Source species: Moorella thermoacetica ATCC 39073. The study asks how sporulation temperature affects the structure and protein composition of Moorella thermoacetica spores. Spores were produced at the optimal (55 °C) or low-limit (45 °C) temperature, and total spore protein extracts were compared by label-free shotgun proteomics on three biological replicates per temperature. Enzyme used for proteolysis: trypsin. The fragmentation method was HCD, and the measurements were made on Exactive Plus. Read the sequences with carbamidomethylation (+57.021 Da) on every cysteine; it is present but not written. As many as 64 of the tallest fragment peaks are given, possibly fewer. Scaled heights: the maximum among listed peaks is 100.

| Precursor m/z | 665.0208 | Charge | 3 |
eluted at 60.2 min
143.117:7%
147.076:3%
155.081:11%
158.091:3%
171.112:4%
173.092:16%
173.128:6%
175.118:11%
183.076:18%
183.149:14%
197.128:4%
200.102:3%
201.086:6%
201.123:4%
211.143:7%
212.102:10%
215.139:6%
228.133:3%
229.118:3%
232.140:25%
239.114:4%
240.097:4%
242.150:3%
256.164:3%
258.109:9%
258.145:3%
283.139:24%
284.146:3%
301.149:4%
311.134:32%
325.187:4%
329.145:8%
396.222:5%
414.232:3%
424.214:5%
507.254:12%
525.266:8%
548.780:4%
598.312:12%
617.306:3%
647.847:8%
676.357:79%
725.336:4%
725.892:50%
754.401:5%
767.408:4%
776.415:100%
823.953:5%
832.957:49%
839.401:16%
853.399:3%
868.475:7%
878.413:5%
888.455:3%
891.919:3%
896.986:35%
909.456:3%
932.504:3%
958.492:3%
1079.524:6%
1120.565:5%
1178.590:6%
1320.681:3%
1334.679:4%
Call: EAGALTVGVVTRPFSFEGR
Certainty: near certain, 99%
Competing matches: none
Mods: none
Molecular formula: C89H141N25O27
Intensity explained: 79%
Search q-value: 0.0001
Observed mass: 1992.041 Da
Peak annotations: y1 +R (175.118), y2 +G (232.140), y7 (839.401), y9 2+ +TR (548.780), y10 2+ +V (598.312), y11 2+ +V (647.847), y12 2+ +G (676.357), y13 2+ +V (725.892), y14 2+ +T (776.415), y15 2+ +L (832.957), y16 2+ +A (868.475), y17 2+ +G (896.986), y18 2+ +A (932.504), b2 +EA (201.086), b3 +G (258.109), b4 +A (329.145), y1-NH3 (158.091), y9-NH3 (1079.524), y10-NH3 (1178.590), y12-NH3 (1334.679), y14-H2O 2+ (767.408), y15-H2O 2+ (823.953), b2-H2O (183.076), b3-H2O (240.097), b4-H2O (311.134), b5-H2O (424.214), b6-H2O (525.266), a2 (173.092), a4 (301.149), internal-TV-CO (173.128), internal-LT-H2O (197.128), internal-AGA (200.102), internal-TV (201.123), internal-LT (215.139), internal-GAL (242.150), internal-VGV (256.164), internal-TVG (258.145)